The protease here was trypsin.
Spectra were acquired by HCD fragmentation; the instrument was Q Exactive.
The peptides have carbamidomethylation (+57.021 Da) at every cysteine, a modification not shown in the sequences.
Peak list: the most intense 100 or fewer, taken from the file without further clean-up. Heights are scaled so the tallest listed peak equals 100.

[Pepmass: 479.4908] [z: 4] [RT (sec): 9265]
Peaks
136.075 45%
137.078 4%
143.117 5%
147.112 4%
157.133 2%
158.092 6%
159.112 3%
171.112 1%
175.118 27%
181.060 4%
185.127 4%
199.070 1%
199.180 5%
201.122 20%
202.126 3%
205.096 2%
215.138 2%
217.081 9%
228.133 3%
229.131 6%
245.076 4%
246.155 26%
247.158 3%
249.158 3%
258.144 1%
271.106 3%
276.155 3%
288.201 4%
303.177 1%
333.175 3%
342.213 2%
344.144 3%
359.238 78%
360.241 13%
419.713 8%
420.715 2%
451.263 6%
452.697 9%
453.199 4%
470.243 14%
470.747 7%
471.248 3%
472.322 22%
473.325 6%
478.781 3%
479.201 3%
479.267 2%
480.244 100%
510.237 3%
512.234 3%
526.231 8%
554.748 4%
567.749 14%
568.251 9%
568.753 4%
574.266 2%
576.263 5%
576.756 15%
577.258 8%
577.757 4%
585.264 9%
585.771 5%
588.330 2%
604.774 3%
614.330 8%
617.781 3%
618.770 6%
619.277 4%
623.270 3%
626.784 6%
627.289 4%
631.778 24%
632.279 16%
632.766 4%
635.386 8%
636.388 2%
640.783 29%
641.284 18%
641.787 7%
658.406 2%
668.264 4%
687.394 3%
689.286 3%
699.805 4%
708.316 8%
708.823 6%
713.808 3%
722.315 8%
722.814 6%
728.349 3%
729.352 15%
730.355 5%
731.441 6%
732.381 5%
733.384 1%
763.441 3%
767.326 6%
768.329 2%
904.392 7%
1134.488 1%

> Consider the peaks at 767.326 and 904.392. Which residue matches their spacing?
Observed difference: 137.066. Matching residue: histidine (H). Residue mass: 137.059.

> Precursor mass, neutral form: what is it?
Take the m/z, subtract 1.00728, multiply what remains by 4, and you get 1913.934 Da.

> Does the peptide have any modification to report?
The answer is no.

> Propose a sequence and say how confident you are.
DEQSHAVHFTQYLIAR
Estimated confidence: very high

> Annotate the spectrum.
y3 (359.238); imm(Y) (136.075); b11(2+) (640.783); y1 (175.118); y2 (246.155); b11-H2O(2+) (631.778); y4 (472.322); b11(2+) M+1 (641.284); b11-H2O(2+) M+1 (632.279); b10(2+) (576.756); b10-H2O(2+) (567.749); y3 M+1 (360.241); b10-H2O(2+) M+1 (568.251); a2 (217.081); b8(2+) (452.697); b10(2+) M+1 (577.258); y5 (635.386); b9(2+) (526.231); b12(2+) (722.315); b8 (904.392); b11(2+) M+2 (641.787); y1-NH3 (158.092); y2-NH3 (229.131); b7 (767.326); b12(2+) M+1 (722.814); y4 M+1 (473.325); int AV-CO (143.117); b2 (245.076); b8(2+) M+1 (453.199); b10-H2O(2+) M+2 (568.753); imm(Y) M+1 (137.078); b10(2+) M+2 (577.757); int IA (185.127); b6 (668.264); b12-NH3(2+) (713.808); y6 (763.441); y2 M+1 (247.158); int IA-CO (157.133); b7 M+1 (768.329); y5 M+1 (636.388); y3-NH3 (342.213); b10-H2O (1134.488); int AV (171.112)

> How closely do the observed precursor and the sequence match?
From the calculated m/z, 479.4919, an error of -2.2 ppm follows.

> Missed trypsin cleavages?
Missed cleavages: none.

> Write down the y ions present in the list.
y1, y2, y3, y4, y5 and y6.